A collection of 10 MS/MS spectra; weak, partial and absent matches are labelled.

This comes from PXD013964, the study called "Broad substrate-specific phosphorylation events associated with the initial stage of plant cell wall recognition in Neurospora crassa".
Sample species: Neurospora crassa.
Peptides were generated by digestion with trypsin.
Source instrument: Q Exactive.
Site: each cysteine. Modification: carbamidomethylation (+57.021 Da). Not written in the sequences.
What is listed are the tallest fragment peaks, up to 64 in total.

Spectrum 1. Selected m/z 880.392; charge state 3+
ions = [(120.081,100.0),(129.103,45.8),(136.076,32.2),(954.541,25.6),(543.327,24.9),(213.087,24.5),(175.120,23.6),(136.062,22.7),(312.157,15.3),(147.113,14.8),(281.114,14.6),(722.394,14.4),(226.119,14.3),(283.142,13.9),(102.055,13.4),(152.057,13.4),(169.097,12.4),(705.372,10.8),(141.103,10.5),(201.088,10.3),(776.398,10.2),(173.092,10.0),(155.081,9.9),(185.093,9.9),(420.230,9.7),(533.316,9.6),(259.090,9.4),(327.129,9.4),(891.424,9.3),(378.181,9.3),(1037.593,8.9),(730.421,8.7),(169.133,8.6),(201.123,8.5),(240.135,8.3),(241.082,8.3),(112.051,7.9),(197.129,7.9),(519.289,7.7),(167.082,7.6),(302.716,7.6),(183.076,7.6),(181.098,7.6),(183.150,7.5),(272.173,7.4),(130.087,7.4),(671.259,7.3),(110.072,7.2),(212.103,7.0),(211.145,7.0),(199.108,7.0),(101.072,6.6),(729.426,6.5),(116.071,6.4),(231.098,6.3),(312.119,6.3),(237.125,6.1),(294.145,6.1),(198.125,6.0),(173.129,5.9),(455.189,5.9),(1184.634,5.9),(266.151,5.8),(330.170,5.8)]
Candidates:
- EAEEETVTYLPDNQEDAGDLCLK: 0.90
Theoretical neutral mass: 2638.1592 Da
Backbone bonds with an ion: 7 of 22
From protein: Branched-chain-amino-acid aminotransferase (NCU00792, Q7SFT9)
Labelled peaks: 147.113 = y1 | 420.230 = y3 | 533.316 = y4 | 705.372 = y6 | 776.398 = y7 | 891.424 = y8 | 201.088 = b2 | 129.103 = y1-H2O | 130.087 = y1-NH3 | 183.076 = b2-H2O | 312.119 = b3-H2O | 671.259 = b6-H2O | 102.055 = a1 | 173.092 = a2 | 101.072 = immonium Q | 136.076 = immonium Y

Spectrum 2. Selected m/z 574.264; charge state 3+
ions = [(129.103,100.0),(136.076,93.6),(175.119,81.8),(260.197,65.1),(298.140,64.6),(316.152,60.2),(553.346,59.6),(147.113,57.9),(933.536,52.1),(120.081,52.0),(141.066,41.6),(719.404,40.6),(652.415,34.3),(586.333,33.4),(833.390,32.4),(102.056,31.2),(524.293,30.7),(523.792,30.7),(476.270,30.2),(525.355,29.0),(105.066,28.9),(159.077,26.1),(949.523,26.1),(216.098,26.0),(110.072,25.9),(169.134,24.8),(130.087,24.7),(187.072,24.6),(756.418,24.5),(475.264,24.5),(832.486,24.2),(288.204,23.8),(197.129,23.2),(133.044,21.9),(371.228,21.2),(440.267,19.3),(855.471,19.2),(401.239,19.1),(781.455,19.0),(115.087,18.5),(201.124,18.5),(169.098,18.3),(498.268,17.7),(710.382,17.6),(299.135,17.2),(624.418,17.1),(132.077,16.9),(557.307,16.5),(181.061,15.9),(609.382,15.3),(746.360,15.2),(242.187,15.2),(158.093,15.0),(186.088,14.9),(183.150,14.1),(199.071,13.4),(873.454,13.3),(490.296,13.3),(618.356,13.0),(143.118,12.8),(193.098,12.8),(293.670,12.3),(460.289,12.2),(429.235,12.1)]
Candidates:
- ADDGYENTVCRPPVK: 0.90
Theoretical neutral mass: 1719.7886 Da
Backbone bonds with an ion: 4 of 14
From protein: Uncharacterized protein (NCU01425, Q1K6L6)
Labelled peaks: 147.113 = y1 | 756.418 = y6 | 855.471 = y7 | 187.072 = b2 | 129.103 = y1-H2O | 130.087 = y1-NH3 | 159.077 = a2 | 102.056 = immonium E | 133.044 = immonium C(cam) | 136.076 = immonium Y

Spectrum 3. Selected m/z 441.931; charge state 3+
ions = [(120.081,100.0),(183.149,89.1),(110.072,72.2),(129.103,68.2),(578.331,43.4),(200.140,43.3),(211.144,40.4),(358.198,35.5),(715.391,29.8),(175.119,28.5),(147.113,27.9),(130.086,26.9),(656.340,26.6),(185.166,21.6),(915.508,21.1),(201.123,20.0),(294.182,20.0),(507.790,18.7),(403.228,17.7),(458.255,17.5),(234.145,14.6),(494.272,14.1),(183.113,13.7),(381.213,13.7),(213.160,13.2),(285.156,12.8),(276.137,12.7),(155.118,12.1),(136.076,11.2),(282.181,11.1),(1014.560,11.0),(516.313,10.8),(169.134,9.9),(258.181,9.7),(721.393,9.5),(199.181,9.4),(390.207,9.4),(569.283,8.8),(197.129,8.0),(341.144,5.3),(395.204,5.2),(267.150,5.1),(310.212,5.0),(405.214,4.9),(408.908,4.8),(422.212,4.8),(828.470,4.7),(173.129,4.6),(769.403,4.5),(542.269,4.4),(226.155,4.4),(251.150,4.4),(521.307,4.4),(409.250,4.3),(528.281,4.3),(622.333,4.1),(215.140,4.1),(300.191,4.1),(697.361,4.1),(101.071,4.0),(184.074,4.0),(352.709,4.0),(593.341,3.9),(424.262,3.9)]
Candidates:
- VPIVSLHGVQFK: 0.99
Theoretical neutral mass: 1322.7711 Da
Backbone bonds with an ion: 10 of 11
From protein: non-specific serine/threonine protein kinase (stk-31, Q7S6A6)
Labelled peaks: 147.113 = y1 | 294.182 = y2 | 521.307 = y4 | 578.331 = y5 | 715.391 = y6 | 358.198 = y6²⁺ | 828.470 = y7 | 915.508 = y8 | 458.255 = y8²⁺ | 1014.560 = y9 | 507.790 = y9²⁺ | 408.908 = y11³⁺ | 197.129 = b2 | 310.212 = b3 | 129.103 = y1-H2O | 130.086 = y1-NH3 | 405.214 = y3-NH3 | 169.134 = a2 | 173.129 = SL-CO internal | 183.113 = SL-H2O internal | 183.149 = PI-CO internal | 185.166 = IV-CO internal | 201.123 = SL internal | 211.144 = PI internal | 213.160 = IV internal | 251.150 = LH internal | 282.181 = IVS-H2O internal | 285.156 = GVQ internal | 300.191 = IVS internal | 395.204 = SLHG internal | 422.212 = HGVQ internal | 101.071 = immonium Q | 110.072 = immonium H | 120.081 = immonium F

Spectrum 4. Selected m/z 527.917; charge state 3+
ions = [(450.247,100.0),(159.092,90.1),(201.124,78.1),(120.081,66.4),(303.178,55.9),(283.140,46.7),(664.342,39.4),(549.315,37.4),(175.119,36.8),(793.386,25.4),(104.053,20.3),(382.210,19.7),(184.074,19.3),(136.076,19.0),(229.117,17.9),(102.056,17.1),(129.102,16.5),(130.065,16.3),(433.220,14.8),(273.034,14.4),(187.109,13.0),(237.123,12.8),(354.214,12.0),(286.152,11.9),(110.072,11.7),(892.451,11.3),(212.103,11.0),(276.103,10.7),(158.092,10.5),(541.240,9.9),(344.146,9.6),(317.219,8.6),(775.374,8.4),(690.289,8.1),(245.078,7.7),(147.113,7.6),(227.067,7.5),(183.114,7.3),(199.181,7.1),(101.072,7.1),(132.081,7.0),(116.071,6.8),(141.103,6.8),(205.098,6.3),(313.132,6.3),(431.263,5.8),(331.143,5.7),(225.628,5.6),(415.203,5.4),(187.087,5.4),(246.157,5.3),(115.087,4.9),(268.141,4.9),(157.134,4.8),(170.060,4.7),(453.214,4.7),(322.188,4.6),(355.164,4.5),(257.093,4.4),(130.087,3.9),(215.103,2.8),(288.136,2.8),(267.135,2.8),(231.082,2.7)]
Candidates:
- DLWSGMVEDVFGAR: 0.99
Theoretical neutral mass: 1580.7293 Da
Backbone bonds with an ion: 10 of 13
From protein: Uncharacterized protein (NCU04287, F5HGN4)
Labelled peaks: 175.119 = y1 | 246.157 = y2 | 303.178 = y3 | 450.247 = y4 | 225.628 = y4²⁺ | 549.315 = y5 | 664.342 = y6 | 793.386 = y7 | 892.451 = y8 | 229.117 = b2 | 415.203 = b3 | 690.289 = b6 | 158.092 = y1-NH3 | 286.152 = y3-NH3 | 433.220 = y4-NH3 | 775.374 = y7-H2O | 541.240 = b5-H2O | 201.124 = a2 | 187.109 = DV-CO internal | 205.098 = FG internal | 215.103 = DV internal | 227.067 = ED-H2O internal | 245.078 = ED internal | 276.103 = SGM internal | 288.136 = GMV internal | 313.132 = WSG-H2O internal | 331.143 = WSG internal | 344.146 = VED internal | 102.056 = immonium E | 104.053 = immonium M | 120.081 = immonium F | 159.092 = immonium W

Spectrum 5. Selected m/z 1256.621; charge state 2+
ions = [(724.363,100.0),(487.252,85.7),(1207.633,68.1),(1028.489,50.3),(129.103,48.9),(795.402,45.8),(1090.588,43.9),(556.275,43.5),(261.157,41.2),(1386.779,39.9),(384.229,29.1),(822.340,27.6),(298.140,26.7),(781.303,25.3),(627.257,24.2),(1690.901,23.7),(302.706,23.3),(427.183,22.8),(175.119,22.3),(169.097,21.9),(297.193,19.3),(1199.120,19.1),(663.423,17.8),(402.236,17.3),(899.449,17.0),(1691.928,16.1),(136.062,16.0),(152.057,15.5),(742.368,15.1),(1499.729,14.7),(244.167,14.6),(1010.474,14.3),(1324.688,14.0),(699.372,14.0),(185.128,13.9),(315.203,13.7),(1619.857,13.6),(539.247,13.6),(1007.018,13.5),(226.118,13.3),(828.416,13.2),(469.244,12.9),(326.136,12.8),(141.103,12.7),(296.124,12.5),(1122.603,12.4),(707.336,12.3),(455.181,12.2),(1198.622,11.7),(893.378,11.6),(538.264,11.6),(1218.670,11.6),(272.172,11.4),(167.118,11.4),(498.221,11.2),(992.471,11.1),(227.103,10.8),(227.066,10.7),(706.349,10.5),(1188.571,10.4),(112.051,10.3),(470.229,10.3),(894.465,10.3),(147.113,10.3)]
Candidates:
- KTATPAEEAEPAKPVVAPAS(ph)PENK: 0.99
Theoretical neutral mass: 2511.2258 Da
Backbone bonds with an ion: 11 of 23
From protein: HMG box domain-containing protein (NCU03126, Q7SFW9)
Labelled peaks: 147.113 = y1 | 261.157 = y2 | 487.252 = y4 | 822.340 = y7 | 893.378 = y8 | 1188.571 = y11 | 402.236 = b4 | 699.372 = b7 | 828.416 = b8 | 899.449 = b9 | 1028.489 = b10 | 1324.688 = b13 | 1619.857 = b16 | 1690.901 = b17 | 129.103 = y1-H2O | 469.244 = y4-H2O | 470.229 = y4-NH3 | 556.275 = y5-H3PO4 | 724.363 = y7-H3PO4 | 795.402 = y8-H3PO4 | 1090.588 = y11-H3PO4 | 1218.670 = y12-H3PO4 | 1386.779 = y14-H3PO4 | 1007.018 = y20-H3PO4²⁺ | 384.229 = b4-H2O | 1010.474 = b10-H2O | 1207.633 = prec-H3PO4²⁺ | 141.103 = PA-CO internal | 169.097 = PA internal | 227.103 = EP internal | 297.193 = PAK internal | 298.140 = PAE internal | 427.183 = PAEE internal | 498.221 = PAEEA internal

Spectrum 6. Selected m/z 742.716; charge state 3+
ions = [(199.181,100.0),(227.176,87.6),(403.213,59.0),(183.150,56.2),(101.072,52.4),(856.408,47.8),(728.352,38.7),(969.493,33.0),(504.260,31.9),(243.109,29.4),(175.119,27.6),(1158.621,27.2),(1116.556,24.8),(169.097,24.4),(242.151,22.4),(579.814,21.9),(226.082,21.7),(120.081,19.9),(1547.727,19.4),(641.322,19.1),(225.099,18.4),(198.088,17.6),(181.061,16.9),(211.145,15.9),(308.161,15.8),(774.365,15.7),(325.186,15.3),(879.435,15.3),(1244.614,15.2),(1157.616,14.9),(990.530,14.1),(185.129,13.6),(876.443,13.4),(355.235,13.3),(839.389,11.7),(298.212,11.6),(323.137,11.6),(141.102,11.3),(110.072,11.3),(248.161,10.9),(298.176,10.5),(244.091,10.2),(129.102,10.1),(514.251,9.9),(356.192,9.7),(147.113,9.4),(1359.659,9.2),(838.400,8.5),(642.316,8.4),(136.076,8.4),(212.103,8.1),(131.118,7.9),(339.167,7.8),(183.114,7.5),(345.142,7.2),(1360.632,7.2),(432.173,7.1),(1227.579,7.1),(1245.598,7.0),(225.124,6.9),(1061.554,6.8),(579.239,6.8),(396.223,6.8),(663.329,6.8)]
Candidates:
- ILQNPISTDQFIQSHTPMR: 0.99
Theoretical neutral mass: 2225.1263 Da
Backbone bonds with an ion: 14 of 18
From protein: HAD-superfamily hydrolase (cut-1, V5IM63)
Labelled peaks: 175.119 = y1 | 403.213 = y3 | 504.260 = y4 | 641.322 = y5 | 728.352 = y6 | 856.408 = y7 | 969.493 = y8 | 1116.556 = y9 | 1244.614 = y10 | 1359.659 = y11 | 1547.727 = y13 | 774.365 = y13²⁺ | 879.435 = y15²⁺ | 227.176 = b2 | 355.235 = b3 | 838.400 = y7-H2O | 839.389 = y7-NH3 | 1227.579 = y10-NH3 | 199.181 = a2 | 183.150 = PI-CO internal | 211.145 = PI internal | 212.103 = NP internal | 225.099 = SH internal | 242.151 = LQ internal | 243.109 = QN internal | 244.091 = DQ internal | 298.176 = PIS internal | 325.186 = NPI internal | 345.142 = TDQ internal | 356.192 = LQN internal | 432.173 = STDQ internal | 514.251 = PISTD internal | 101.072 = immonium Q | 110.072 = immonium H | 120.081 = immonium F

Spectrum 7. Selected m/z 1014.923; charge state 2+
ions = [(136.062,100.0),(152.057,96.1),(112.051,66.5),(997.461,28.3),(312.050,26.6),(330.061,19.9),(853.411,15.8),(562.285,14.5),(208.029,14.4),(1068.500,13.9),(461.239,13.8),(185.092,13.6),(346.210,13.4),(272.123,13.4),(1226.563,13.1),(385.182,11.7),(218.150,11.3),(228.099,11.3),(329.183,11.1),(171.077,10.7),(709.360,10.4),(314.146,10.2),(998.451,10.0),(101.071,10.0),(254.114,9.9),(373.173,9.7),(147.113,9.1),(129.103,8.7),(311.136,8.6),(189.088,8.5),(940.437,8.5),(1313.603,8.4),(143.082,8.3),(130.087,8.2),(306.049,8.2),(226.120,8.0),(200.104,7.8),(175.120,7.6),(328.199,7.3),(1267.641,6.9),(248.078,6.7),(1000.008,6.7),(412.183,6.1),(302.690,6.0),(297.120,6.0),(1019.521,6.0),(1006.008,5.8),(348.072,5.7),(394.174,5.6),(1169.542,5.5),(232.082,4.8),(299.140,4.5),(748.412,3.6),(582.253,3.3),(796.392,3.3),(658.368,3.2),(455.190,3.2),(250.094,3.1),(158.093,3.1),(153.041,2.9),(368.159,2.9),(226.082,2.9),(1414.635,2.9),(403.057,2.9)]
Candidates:
- STTTGS(ph)TSGTAGSGSFTDQAK: 0.45
- STT(ph)TGSTSGTAGSGSFTDQAK: 0.25
- STTT(ph)GSTSGTAGSGSFTDQAK: 0.20
- STTTGST(ph)SGTAGSGSFTDQAK: 0.05
Positional isomers that this scan does not fully resolve.
From protein: Uncharacterized protein (NCU06462, Q7RYV7)
Labelled peaks (first sequence): 147.113 = y1 | 218.150 = y2 | 346.210 = y3 | 461.239 = y4 | 562.285 = y5 | 709.360 = y6 | 796.392 = y7 | 853.411 = y8 | 940.437 = y9 | 997.461 = y10 | 1068.500 = y11 | 1169.542 = y12 | 1226.563 = y13 | 1313.603 = y14 | 1414.635 = y15 | 189.088 = b2 | 129.103 = y1-H2O | 130.087 = y1-NH3 | 328.199 = y3-H2O | 329.183 = y3-NH3 | 171.077 = b2-H2O | 272.123 = b3-H2O | 373.173 = b4-H2O | 101.071 = immonium Q

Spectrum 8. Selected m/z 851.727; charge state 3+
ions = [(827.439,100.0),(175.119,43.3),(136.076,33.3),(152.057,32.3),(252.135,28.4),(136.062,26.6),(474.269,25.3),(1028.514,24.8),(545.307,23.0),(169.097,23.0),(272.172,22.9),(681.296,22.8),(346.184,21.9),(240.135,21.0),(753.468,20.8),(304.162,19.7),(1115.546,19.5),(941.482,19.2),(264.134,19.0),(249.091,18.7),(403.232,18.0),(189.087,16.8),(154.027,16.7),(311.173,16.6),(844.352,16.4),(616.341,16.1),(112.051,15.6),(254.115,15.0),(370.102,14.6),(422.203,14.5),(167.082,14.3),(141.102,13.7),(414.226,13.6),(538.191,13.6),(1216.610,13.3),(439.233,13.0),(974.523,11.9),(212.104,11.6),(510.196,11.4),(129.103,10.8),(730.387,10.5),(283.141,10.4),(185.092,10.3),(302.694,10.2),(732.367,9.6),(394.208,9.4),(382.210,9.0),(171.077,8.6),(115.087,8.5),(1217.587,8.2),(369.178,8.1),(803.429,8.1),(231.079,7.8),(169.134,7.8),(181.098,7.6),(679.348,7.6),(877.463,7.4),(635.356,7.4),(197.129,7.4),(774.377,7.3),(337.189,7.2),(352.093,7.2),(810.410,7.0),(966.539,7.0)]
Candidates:
- TST(ph)PAPAAAAGLTM(ox)TSSNPNAAAVER: 0.80
- TS(ph)TPAPAAAAGLTM(ox)TSSNPNAAAVER: 0.15
Positional isomers that this scan does not fully resolve.
From protein: 3-hydroxy-3-methylglutaryl coenzyme A reductase (NCU00712, Q7SET4)
Labelled peaks (first sequence): 175.119 = y1 | 304.162 = y2 | 403.232 = y3 | 474.269 = y4 | 545.307 = y5 | 616.341 = y6 | 730.387 = y7 | 827.439 = y8 | 414.226 = y8²⁺ | 941.482 = y9 | 1028.514 = y10 | 1115.546 = y11 | 189.087 = b2 | 370.102 = b3 | 538.191 = b5 | 810.410 = y8-NH3 | 171.077 = b2-H2O | 352.093 = b3-H2O | 369.178 = b4-H3PO4 | 679.348 = b8-H3PO4 | 510.196 = a5 | 141.102 = PA-CO internal | 169.097 = PA internal | 212.104 = NP internal | 231.079 = TM(ox)-H2O internal | 240.135 = APA internal | 249.091 = TM(ox) internal | 283.141 = PNA internal | 311.173 = APAA internal | 337.189 = PAPA internal | 382.210 = PAAAA internal | 439.233 = PAAAAG internal

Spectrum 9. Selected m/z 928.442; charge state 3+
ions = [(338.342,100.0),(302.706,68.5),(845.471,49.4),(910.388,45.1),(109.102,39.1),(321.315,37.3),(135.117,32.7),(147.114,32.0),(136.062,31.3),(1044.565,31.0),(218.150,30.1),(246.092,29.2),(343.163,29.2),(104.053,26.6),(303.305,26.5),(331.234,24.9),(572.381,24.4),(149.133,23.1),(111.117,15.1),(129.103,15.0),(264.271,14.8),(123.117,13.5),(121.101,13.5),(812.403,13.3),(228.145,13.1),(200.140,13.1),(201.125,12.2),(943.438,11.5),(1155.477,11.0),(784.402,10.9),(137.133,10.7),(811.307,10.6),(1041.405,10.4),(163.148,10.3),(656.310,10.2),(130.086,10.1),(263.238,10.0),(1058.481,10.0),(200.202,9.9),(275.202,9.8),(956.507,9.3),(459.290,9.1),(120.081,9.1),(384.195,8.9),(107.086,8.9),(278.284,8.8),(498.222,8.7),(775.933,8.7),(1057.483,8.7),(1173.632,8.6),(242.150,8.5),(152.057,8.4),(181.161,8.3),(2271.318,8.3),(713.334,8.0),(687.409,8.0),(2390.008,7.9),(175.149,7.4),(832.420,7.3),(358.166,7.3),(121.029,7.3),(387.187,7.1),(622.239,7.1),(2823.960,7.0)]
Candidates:
- RAS(ph)SSANGVMNINDLEAQGTDLQIAK: 0.40
- RASS(ph)SANGVMNINDLEAQGTDLQIAK: 0.35
- RASSS(ph)ANGVMNINDLEAQGTDLQIAK: 0.20
Positional isomers that this scan does not fully resolve.
From protein: DUF6699 domain-containing protein (NCU05498, Q7S6U1)
Labelled peaks (first sequence): 147.114 = y1 | 218.150 = y2 | 331.234 = y3 | 459.290 = y4 | 572.381 = y5 | 687.409 = y6 | 845.471 = y8 | 1044.565 = y10 | 1173.632 = y11 | 228.145 = b2 | 811.307 = b8 | 910.388 = b9 | 1041.405 = b10 | 1155.477 = b11 | 129.103 = y1-H2O | 130.086 = y1-NH3 | 200.140 = y2-H2O | 201.125 = y2-NH3 | 956.507 = y9-NH3 | 384.195 = b4-H3PO4 | 622.239 = b6-H2O | 656.310 = b7-H3PO4 | 713.334 = b8-H3PO4 | 812.403 = b9-H3PO4 | 943.438 = b10-H3PO4 | 1057.483 = b11-H3PO4 | 343.163 = IND internal | 387.187 = GTDL internal | 104.053 = immonium M | 1058.481 = b11-H3PO4 isotope

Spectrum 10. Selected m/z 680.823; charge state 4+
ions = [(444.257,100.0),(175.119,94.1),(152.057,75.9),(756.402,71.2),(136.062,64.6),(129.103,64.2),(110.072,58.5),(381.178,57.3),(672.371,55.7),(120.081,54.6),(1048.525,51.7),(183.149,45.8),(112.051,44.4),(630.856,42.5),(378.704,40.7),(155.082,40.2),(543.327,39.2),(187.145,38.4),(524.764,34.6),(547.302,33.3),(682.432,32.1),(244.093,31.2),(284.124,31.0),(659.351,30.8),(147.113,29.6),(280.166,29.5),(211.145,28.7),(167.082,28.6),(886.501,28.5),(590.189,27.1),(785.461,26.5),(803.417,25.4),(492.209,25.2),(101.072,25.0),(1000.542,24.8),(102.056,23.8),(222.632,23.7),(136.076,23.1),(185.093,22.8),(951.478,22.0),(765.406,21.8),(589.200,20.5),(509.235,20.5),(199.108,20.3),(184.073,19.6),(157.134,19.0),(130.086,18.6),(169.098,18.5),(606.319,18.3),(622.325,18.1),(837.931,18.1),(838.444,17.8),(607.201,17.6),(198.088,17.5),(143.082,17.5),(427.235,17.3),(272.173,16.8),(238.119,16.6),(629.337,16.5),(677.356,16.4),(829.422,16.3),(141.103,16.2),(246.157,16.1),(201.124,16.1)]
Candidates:
- QDSLT(ph)IPLS(ph)PSVANHNTIEVPATR: 0.45
- QDS(ph)LTIPLS(ph)PSVANHNTIEVPATR: 0.40
Positional isomers that this scan does not fully resolve.
From protein: HAD-superfamily hydrolase (cut-1, V5IM63)
Labelled peaks (first sequence): 175.119 = y1 | 444.257 = y4 | 222.632 = y4²⁺ | 543.327 = y5 | 672.371 = y6 | 886.501 = y8 | 1000.542 = y9 | 803.417 = y15²⁺ | 1048.525 = y19²⁺ | 244.093 = b2 | 427.235 = y4-NH3 | 837.931 = y16-H3PO4²⁺ | 101.072 = a1 | 102.056 = immonium E | 110.072 = immonium H